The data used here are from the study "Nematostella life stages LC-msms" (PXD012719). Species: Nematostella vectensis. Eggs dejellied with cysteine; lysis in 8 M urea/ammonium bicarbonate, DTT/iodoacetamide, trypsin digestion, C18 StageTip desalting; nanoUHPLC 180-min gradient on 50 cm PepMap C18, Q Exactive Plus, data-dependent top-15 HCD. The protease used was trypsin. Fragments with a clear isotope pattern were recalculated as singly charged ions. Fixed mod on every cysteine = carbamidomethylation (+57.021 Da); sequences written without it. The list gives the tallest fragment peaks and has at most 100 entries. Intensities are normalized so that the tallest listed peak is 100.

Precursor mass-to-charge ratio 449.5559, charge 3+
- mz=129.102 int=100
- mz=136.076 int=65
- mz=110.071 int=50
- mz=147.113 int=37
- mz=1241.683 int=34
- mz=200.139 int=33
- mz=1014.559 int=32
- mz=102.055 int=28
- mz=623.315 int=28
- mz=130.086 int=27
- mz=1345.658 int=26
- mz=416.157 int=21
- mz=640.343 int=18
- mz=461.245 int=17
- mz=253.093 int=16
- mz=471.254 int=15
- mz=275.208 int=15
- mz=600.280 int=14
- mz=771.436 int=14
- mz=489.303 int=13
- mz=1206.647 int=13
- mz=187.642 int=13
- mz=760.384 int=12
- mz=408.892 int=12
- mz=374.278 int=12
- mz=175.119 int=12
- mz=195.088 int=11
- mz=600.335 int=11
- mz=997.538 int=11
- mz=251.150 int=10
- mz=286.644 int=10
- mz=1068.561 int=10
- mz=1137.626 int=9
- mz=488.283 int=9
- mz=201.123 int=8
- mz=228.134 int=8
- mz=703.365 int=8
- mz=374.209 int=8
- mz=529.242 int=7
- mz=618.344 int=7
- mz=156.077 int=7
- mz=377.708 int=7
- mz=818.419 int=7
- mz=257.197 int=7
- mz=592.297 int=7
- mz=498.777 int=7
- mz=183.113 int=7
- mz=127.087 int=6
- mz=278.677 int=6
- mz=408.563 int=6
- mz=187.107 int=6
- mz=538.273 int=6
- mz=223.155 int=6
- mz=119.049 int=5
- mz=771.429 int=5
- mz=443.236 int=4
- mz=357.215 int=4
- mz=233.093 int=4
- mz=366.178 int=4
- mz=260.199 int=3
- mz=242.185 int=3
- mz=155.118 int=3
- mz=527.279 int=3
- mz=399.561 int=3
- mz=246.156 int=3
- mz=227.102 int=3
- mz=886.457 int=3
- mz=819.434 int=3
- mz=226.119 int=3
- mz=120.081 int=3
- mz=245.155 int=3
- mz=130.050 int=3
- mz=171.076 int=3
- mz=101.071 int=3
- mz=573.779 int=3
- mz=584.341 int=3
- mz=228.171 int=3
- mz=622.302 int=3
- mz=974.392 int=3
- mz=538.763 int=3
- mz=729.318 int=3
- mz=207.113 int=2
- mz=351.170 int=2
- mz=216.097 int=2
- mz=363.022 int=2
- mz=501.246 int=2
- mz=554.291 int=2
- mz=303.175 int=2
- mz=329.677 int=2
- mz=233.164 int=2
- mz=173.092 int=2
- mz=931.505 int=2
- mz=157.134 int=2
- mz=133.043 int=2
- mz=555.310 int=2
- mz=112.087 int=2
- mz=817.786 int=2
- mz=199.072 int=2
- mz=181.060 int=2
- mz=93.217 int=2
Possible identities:
- YDHLAEEDVKK (firm)
Share of listed intensity explained: 46%
Cleavages seen: 10 of 10
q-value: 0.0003
Protein match: Uncharacterized protein (NEMVEDRAFT_v1g233881, A7RFJ9)
Location: 728-738
Precursor neutral mass: 1345.646 Da
Order not shown by the fragments: none
Marked peaks: {"E immonium": 102.055, "H immonium": 110.071, "y(1)-H2O": 129.102, "y(1)-NH3": 130.086, "Y immonium": 136.076, "y(1)": 147.113, "y(3)^2": 187.642, "y(4)^2": 245.155, "y(2)-H2O": 257.197, "y(2)": 275.208, "internal DHL": 366.178, "y(3)": 374.278, "b(3)": 416.157, "y(4)": 489.303, "a(4)": 501.246, "b(4)": 529.242, "y(10)^2": 592.297, "b(5)": 600.280, "y(5)-H2O": 600.335, "y(5)": 618.344, "b(6)": 729.318, "y(7)": 818.419, "y(8)": 931.505, "y(9)": 1068.561}